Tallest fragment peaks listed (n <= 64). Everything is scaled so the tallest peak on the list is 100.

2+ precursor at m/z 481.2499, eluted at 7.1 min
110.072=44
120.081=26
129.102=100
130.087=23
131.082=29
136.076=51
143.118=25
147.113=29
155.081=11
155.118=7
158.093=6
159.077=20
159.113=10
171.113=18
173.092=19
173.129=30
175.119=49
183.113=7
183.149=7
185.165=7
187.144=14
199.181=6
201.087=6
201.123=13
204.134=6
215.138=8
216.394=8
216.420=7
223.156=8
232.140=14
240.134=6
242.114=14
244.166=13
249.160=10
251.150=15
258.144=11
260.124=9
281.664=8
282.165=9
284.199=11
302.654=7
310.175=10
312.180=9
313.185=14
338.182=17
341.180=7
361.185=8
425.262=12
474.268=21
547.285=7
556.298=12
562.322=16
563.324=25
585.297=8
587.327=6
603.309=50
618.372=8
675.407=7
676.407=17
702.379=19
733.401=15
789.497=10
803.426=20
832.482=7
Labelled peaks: 175.119 [y1 +R], 232.140 [y2 +G], 361.185 [y3 +E], 474.268 [y4 +I], 603.309 [y5 +E], 702.379 [y6 +V], 803.426 [y7 +T], 159.077 [b2 +SA], 260.124 [b3 +T], 158.093 [y1-NH3], 585.297 [y5-H2O], 242.114 [b3-H2O], 341.180 [b4-H2O], 131.082 [a2]
Ranked matches:
* SATVEIEGR - 0.99
Mods: none
Formula: C39H68N12O16
Mass error: -2.5 ppm
Share of listed intensity explained: 26%
Bonds covered: 7 of 8
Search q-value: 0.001
Precursor neutral mass: 960.485 Da
Order taken from the database: S1-A2

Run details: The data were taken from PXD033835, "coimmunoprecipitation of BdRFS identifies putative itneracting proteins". The sample was taken from Brachypodium distachyon. Co-IP eluates run briefly on 12.5% SDS-PAGE, excised as single band, reduced, alkylated, in-gel trypsin digested; nanoLC on C18 PepMap 25 cm, 30 min gradient; Q Exactive HF-X top-15 DDA with HCD. Proteins were digested with trypsin. The peptide ions were fragmented by HCD.